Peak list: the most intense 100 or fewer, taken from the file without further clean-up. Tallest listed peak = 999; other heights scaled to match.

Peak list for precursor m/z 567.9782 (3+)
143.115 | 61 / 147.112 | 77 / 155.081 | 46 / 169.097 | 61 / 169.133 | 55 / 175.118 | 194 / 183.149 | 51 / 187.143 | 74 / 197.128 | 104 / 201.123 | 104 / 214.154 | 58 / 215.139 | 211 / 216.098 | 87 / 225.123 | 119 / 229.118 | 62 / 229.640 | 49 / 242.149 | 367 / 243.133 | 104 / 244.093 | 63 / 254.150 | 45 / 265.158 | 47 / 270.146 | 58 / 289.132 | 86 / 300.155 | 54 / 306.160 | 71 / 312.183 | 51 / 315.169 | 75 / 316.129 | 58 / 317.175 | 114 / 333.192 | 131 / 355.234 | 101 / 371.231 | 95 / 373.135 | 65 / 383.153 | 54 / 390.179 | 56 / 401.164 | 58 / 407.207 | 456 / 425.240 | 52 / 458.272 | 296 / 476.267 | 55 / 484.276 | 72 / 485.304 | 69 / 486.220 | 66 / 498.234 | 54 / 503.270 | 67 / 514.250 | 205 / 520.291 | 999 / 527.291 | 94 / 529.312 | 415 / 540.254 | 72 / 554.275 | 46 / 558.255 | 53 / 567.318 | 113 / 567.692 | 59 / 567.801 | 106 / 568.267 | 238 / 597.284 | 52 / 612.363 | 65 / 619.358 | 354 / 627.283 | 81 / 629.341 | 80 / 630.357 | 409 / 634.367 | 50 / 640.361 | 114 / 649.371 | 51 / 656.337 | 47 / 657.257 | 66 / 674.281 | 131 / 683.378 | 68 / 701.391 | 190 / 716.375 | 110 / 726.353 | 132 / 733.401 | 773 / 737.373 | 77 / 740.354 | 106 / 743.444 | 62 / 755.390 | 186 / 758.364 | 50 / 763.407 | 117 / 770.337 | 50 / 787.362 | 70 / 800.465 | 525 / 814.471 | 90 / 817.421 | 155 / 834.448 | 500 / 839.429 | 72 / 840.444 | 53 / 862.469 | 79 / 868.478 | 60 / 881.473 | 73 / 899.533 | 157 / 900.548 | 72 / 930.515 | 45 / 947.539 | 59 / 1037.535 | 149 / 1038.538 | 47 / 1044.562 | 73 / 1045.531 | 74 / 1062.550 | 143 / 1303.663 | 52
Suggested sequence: LQIEGVDLTNVLTMR (confidence 0.99)
Modifications: none; Formula: C73H128N20O24S; Backbone bonds with an ion: 12 of 14; Measured neutral mass: 1700.913 Da; Order not shown by the fragments: L1-Q2, G5-V6
Annotation: 175.12 y1, 187.14 int LT-CO, 197.13 int LT-H2O, 201.12 int DL-CO, 214.15 a2, 215.14 int LT, 216.10 int TN, 225.12 b2-NH3, 229.12 int DL, 242.15 b2, 243.13 int IE, 289.13 y2-NH3, 300.16 int IEG, 306.16 y2, 355.23 b3, 390.18 y3-NH3, 401.16 int EGVD, 407.21 y3, 484.28 b4, 503.27 y4-NH3, 520.29 y4, 619.36 y5, 640.36 b6, 716.38 y6-NH3, 733.40 y6, 737.37 b7-H2O, 755.39 b7, 817.42 y7-NH3, 834.45 y7, 868.48 b8, 930.52 y8-NH3, 947.54 y8, 1044.56 y9-H2O, 1045.53 y9-NH3, 1062.55 y9

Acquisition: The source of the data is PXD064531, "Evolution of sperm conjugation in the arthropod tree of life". Conditions of this sample: organism: Cuerna striata; material: spermatostyles (pooled from several males); extract: SDS-PAGE gel slice, in-gel tryptic digest; fraction: gel slice 3. The protease used was trypsin. The mass spectrometer used for acquisition was Orbitrap Fusion Lumos.